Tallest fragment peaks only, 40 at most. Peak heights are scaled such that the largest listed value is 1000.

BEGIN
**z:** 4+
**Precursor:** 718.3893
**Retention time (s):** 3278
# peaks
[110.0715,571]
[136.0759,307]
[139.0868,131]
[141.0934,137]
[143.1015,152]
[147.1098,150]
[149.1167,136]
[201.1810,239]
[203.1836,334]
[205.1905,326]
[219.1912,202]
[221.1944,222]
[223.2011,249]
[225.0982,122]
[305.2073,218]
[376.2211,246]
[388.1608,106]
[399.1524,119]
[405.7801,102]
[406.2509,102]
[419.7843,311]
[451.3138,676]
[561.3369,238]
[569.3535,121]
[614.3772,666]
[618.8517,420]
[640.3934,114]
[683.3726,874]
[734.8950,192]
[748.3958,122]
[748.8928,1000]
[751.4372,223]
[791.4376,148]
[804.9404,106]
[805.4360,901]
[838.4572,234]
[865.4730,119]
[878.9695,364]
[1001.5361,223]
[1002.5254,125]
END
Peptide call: (+304.21)-TK(+304.21)PADDEMLFIYSHYK(+304.21) (confident)
Theoretical neutral mass: 2869.5452 Da
Precursor error: -6.0 ppm
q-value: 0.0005
Fragment matches: 451.3138 y1, 614.3772 y2, 751.4372 y3, 376.2211 y3++, 838.4572 y4, 1001.5361 y5, 406.2509 b1, 419.7843 b2++, 561.3369 b5++, 618.8517 b6++, 683.3726 b7++, 748.8928 b8++, 805.4360 b9++, 878.9695 b10++, 225.0982 int SH, 388.1608 int YSH, 110.0715 immonium H, 136.0759 immonium Y

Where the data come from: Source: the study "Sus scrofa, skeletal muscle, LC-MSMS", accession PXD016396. Species of origin: Sus scrofa domesticus. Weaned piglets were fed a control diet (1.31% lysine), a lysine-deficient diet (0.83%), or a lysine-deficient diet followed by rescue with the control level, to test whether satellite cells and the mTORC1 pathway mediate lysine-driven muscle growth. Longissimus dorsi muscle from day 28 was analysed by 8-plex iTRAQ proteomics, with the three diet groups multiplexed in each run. Sample details: run type: fraction series; strain: Duroc x Landrace x Large White crossbred; material: longissimus dorsi skeletal muscle; multiplexed diets: control (1.31% lysine), lysine deficiency (0.83% lysine), lysine rescue, pooled reference; fraction: 14. Digestion of the proteins employed trypsin. Acquisition: HCD on Orbitrap Fusion.